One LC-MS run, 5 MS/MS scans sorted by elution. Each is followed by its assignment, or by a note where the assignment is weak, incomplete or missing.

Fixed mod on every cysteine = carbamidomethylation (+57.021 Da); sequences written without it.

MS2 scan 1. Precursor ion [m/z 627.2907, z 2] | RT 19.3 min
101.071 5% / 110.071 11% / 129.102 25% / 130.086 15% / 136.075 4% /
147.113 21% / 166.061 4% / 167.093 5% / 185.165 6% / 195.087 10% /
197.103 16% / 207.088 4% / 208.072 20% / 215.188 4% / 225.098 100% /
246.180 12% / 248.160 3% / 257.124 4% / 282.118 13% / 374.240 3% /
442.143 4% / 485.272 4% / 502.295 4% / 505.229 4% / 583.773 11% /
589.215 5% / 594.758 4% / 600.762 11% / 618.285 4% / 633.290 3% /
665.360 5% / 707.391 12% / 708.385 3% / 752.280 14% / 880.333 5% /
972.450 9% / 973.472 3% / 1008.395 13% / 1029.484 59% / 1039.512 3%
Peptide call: SHGCFYQQVK
Confidence: 99%
Other possibilities: -
Matched intensity: 82% | Bond coverage: 9 of 9 | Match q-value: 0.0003 | Taxon: Homo sapiens | Measured neutral mass: 1252.567 Da | Order not shown by the fragments: none
Peak assignments:
mz,ion
101.071,imm(Q)
110.071,imm(H)
129.102,y(1)-H2O+
130.086,y(1)-NH3+
136.075,imm(Y)
147.113,y(1)+
167.093,HG-CO internal
195.087,HG internal
197.103,a(2)+
207.088,b(2)-H2O+
225.098,b(2)+
246.180,y(2)+
257.124,QQ internal
282.118,b(3)+
374.240,y(3)+
442.143,b(4)+
485.272,y(4)-NH3+
502.295,y(4)+
583.773,y(9)++
589.215,b(5)+
618.285,precursor-H2O++
665.360,y(5)+
752.280,b(6)+
880.333,b(7)+
972.450,y(7)+
1008.395,b(8)+
1029.484,y(8)+

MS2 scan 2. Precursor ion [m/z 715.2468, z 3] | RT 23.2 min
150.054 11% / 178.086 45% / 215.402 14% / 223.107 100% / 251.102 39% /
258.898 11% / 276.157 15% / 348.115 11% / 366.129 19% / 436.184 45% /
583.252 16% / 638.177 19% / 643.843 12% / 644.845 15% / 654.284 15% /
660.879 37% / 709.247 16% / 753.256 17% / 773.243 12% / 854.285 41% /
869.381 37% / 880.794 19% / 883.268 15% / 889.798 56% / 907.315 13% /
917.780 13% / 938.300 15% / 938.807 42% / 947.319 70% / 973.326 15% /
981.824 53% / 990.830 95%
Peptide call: YSDASDCHGEDSQAFCEK with a calcium ion in place of two protons (+37.947 Da) (unlocalised)
Confidence: 90%
Other possibilities: -
Taxon: Homo sapiens | Measured neutral mass: 2142.719 Da
Peak assignments:
mz,ion
223.107,a(2)+
251.102,b(2)+
276.157,y(2)+
348.115,b(3)-H2O+
366.129,b(3)+
436.184,y(3)+
583.252,y(4)+
638.177,b(11)++
654.284,y(5)+
709.247,precursor-H2O+++
753.256,y(12)++
854.285,y(14)++
869.381,y(7)+
880.794,y(15)-H2O++
889.798,y(15)++
938.300,y(16)-H2O++
938.807,y(16)-NH3++
947.319,y(16)++
981.824,y(17)-H2O++
990.830,y(17)++

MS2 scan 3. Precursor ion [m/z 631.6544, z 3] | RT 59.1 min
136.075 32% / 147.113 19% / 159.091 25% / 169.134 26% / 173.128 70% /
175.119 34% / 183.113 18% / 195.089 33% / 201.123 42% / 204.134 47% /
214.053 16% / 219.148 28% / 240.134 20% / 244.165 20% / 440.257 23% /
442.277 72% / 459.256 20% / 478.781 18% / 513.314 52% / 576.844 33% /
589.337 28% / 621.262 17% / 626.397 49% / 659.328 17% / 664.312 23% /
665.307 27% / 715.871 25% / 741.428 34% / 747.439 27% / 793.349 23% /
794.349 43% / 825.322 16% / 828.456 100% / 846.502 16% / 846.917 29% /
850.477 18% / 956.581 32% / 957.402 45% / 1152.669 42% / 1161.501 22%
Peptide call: VTGW[Dioxidation]GNLKETWTANVGK
Confidence: 20%
Other possibilities: VTGWGNLKETW[Dioxidation]TANVGK (prob. 20%)
Measured neutral mass: 1891.941 Da
Peak assignments (first sequence):
mz,ion
147.113,y(1)+
159.091,imm(W)
173.128,a(2)+
183.113,b(2)-H2O+
201.123,b(2)+
204.134,y(2)+
240.134,b(3)-H2O+
846.917,y(15)++

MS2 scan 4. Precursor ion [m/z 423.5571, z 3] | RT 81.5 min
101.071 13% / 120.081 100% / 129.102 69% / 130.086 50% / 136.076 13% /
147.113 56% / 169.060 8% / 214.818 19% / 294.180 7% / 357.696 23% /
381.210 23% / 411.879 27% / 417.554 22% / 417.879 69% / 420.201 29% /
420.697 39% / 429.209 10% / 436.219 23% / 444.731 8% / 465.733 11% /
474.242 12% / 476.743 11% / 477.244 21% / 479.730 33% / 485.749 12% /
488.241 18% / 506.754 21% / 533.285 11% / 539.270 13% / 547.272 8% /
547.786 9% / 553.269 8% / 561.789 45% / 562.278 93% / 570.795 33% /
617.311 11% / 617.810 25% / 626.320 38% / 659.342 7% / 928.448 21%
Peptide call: QGLLPVLESFK with a calcium ion in place of two protons (+37.947 Da) (unlocalised)
Confidence: 90%
Other possibilities: -
Taxon: Homo sapiens | Measured neutral mass: 1267.649 Da
Peak assignments:
mz,ion
101.071,a(1)+
120.081,imm(F)
129.102,y(1)-H2O+
130.086,y(1)-NH3+
147.113,y(1)+
169.060,b(2)-NH3+
294.180,y(2)+
381.210,y(3)+
417.554,precursor-H2O+++
417.879,precursor-NH3+++
420.201,y(7)-H2O++
420.697,y(7)-NH3++
429.209,y(7)++
476.743,y(8)-H2O++
477.244,y(8)-NH3++
485.749,y(8)++
533.285,y(9)-H2O++
561.789,y(10)-H2O++
570.795,y(10)++

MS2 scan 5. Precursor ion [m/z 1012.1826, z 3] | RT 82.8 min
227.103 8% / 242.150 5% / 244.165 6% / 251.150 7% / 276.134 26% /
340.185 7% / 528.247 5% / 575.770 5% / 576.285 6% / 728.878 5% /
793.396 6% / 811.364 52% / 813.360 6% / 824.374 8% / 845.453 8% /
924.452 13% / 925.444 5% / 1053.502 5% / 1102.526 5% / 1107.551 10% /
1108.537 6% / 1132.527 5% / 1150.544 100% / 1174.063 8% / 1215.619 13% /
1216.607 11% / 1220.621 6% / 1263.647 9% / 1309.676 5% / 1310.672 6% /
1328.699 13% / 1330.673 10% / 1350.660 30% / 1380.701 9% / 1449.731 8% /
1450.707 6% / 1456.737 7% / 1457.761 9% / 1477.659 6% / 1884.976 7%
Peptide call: FQVDN[Deamidated]NNRLLLQQ[Deamidated]VSLPELPGEYSMK
Confidence: 30%
Other possibilities: FQVDNNN[Deamidated]RLLLQQ[Deamidated]VSLPELPGEYSMK (prob. 25%); FQVDNN[Deamidated]NRLLLQQ[Deamidated]VSLPELPGEYSMK (prob. 20%); FQVDN[Deamidated]NNRLLLQQVSLPELPGEYSMK as its M+1 isotope (prob. 10%)
Taxon: Homo sapiens | Measured neutral mass: 3033.526 Da
Peak assignments (first sequence):
mz,ion
227.103,PE internal
242.150,LQ internal
276.134,b(2)+
340.185,LPE internal
528.247,y(4)+
575.770,y(10)++
728.878,b(12)++
793.396,b(13)++
811.364,y(7)+
924.452,y(8)+
1053.502,y(9)+
1102.526,b(9)+
1132.527,y(10)-H2O+
1150.544,y(10)+
1215.619,b(10)+
1263.647,y(11)+
1310.672,b(11)-H2O+
1328.699,b(11)+
1330.673,y(23)++
1350.660,y(12)+
1449.731,y(13)+
1456.737,b(12)+
1884.976,b(16)+

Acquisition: Species of origin: Homo sapiens. Sample details: material: depleted plasma; treatment: adalimumab; clinical group: axial spondyloarthritis, non-responder. Proteins were subjected to digestion with trypsin. Note that the instrument was Q Exactive HF.